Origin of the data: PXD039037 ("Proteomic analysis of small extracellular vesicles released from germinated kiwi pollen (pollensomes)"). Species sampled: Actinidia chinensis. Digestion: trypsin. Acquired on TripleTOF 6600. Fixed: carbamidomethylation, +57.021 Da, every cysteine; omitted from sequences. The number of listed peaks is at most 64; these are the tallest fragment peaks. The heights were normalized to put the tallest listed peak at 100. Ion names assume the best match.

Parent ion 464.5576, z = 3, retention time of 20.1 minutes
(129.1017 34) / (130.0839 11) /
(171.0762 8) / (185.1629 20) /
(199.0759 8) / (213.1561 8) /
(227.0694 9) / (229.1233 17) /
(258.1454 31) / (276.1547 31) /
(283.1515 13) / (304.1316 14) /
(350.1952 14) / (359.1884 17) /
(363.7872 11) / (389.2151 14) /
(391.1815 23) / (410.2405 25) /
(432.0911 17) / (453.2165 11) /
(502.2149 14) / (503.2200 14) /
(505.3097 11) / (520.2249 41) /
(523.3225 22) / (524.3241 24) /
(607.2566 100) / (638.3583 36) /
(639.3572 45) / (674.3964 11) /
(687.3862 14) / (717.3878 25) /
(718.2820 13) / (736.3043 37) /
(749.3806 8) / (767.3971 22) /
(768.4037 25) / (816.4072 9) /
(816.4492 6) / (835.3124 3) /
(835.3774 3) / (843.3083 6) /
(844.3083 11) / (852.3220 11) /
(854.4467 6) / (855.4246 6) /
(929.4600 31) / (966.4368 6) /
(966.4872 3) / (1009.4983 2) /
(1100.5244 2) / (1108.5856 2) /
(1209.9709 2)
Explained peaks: 607.2566 = y5, 520.2249 = y4, 736.3043 = y6, 129.1017 = y1-18, 258.1454 = y2-18, 276.1547 = y2, 410.2405 = b4-18, 391.1815 = y3, 523.3225 = b5-18, 767.3971 = b7-18, 304.1316 = y5(2+), 502.2149 = y4-18, 718.2820 = y6-18, 130.0839 = y1-17
Interpretation: EGLKLDESEDEK
How sure: highly likely
Chemical formula: C57H94N14O26; Calculated mass: 1390.6464 Da; Mass error: +3.3 ppm